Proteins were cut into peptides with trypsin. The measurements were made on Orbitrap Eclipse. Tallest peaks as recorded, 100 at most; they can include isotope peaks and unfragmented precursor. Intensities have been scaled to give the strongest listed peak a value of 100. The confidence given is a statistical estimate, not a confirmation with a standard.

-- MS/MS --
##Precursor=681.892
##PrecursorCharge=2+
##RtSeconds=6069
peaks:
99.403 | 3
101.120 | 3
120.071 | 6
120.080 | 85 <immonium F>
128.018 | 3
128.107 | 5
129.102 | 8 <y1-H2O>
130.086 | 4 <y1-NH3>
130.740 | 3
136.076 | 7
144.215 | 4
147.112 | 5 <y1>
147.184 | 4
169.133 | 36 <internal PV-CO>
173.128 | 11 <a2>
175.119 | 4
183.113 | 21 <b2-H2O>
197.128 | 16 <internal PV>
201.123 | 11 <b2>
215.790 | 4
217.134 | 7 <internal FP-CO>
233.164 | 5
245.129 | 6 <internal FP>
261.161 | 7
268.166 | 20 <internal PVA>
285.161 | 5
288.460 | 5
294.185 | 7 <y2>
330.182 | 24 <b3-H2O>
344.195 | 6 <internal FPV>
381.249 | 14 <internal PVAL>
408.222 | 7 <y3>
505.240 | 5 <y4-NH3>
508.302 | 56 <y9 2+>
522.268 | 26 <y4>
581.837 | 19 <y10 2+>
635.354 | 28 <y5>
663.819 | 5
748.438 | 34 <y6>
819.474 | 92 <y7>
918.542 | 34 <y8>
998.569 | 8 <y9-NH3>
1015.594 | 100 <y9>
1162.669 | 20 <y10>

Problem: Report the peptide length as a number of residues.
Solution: 12 residues in total.

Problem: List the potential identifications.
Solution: VTFPVALLNNFK 99%

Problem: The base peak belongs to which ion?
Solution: The ion at m/z 1015.594 is y9, corresponding to the last 9 residues (PVALLNNFK), charge 1+.

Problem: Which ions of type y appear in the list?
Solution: y1, y2, y3, y4, y5, y6, y7, y8, y9 and y10.

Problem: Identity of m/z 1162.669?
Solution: m/z 1162.669 is due to y10, that is, the last 10 residues (FPVALLNNFK), charge 1+.